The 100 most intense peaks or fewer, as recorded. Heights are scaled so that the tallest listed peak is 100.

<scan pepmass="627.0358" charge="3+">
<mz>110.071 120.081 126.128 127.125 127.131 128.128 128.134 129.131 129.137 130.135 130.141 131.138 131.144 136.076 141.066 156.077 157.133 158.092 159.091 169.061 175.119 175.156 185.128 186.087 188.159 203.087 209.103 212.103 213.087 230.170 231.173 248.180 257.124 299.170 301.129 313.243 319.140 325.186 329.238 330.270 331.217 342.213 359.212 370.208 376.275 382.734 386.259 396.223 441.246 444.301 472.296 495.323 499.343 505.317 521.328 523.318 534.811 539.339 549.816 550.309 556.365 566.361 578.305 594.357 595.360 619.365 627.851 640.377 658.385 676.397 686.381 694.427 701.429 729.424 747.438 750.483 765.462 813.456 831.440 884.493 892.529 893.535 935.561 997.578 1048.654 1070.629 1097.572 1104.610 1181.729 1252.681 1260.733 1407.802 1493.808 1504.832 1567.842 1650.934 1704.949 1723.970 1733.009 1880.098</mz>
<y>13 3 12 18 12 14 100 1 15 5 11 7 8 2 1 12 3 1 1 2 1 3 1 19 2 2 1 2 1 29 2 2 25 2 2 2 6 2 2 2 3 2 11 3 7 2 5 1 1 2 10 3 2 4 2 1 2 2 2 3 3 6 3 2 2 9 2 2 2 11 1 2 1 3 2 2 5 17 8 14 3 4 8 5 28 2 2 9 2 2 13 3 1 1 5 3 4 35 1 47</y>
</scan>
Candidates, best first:
- (tmt)-ELFPDWK(tmt)EK(tmt)	very high, 98%
Chemical formula: C81[13C]12H142N15[15N]3O22 | Monoisotopic mass: 1878.0860 Da | Mass error: -0.2 ppm | Matched intensity: 49% | Bond coverage: 6 of 8 | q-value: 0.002 | Protein's organism: Homo sapiens | Observed mass: 1878.086 Da | Stretches of unproven order: P4-D5, W6-K7
Assigned peaks:
- 120.081: imm F
- 126.128: reporter ion
- 127.125: reporter ion
- 127.131: reporter ion
- 128.128: reporter ion
- 128.134: reporter ion
- 129.131: reporter ion
- 129.137: reporter ion
- 130.135: reporter ion
- 130.141: reporter ion
- 131.138: reporter ion
- 131.144: reporter ion
- 159.091: imm W
- 230.170: tag ion
- 231.173: tag ion iso1
- 331.217: a1
- 359.212: b1
- 376.275: y1
- 444.301: a2
- 472.296: b2
- 505.317: y2
- 619.365: b3
- 831.440: b5
- 1048.654: y4
- 1260.733: y6
- 1407.802: y7

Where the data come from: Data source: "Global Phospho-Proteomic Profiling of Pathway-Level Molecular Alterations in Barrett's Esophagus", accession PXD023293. Sample from Homo sapiens. Sample conditions: material: esophageal biopsy; multiplexed: Barrett's esophagus, paired adjacent normal and non-Barrett's control biopsies. The proteins underwent trypsin digestion. Instrument | Q Exactive HF-X. Fragment peaks have been charge-reduced to 1+ wherever their charge could be determined.